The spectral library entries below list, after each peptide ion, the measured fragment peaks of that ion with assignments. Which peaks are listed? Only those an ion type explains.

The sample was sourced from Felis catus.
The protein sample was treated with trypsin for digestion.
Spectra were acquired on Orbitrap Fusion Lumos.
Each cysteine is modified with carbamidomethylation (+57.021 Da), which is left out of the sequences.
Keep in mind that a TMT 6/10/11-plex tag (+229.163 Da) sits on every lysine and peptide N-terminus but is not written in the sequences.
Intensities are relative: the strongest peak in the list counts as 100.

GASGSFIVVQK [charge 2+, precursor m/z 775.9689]
120.081=6 F immonium
230.170=100 tag ion
287.191=8 b1
330.234=10 a2
358.227=10 b2
376.275=40 y1
445.260=6 b3
502.278=5 b4
504.334=26 y2
589.312=13 b5
603.400=29 y3
702.469=23 y4
708.383=8 a6
736.381=42 b6
766.962=7 precursor-H2O(2+)
767.462=9 precursor-H2O(2+)+i
815.556=11 y5
849.464=53 b7
948.534=45 b8
962.626=8 y6
1019.601=6 a9
1047.599=24 b9
1175.659=15 b10
1193.699=14 y9
Estimated probability: 0.99

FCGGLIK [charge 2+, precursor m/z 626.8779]
120.080=14 F immonium
230.169=100 tag ion
349.243=13 a1
376.274=73 y1
377.237=25 b1
489.357=22 y2
509.273=9 a2
537.267=9 b2
602.443=11 y3
618.368=6 precursor-NH3(2+)
651.310=14 b4
716.484=18 y5
736.397=10 a5
764.393=35 b5
876.513=39 y6
877.483=21 b6
Estimated probability: 0.99

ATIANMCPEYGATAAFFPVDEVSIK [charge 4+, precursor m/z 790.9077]
104.052=16 M immonium
120.080=51 F immonium
133.042=25 C(cam) immonium
136.075=18 Y immonium
169.133=15 int. PV-CO
197.128=10 int. PV
199.107=12 int. PE-CO
227.102=34 int. PE
230.169=17 tag ion
312.154=25 int. PVD
376.275=86 y1
387.133=6 int. CPE
390.165=10 int. PEY
402.254=13 b2
441.197=22 int. PVDE
447.186=10 int. PEYG
459.223=8 int. FPVD
489.358=41 y2
515.338=28 b3
558.378=8 y3-H2O
576.391=91 y3
586.375=32 b4
672.419=7 a5
675.459=26 y4
700.418=98 b5
786.485=11 y5-H2O
803.466=10 a6
804.504=11 y5
831.457=62 b6
919.527=30 y6
963.492=21 a7
974.464=7 b7-NH3
991.488=100 b7
1018.597=11 y7
1115.647=50 y8
1217.582=15 b9
Estimated probability: 0.99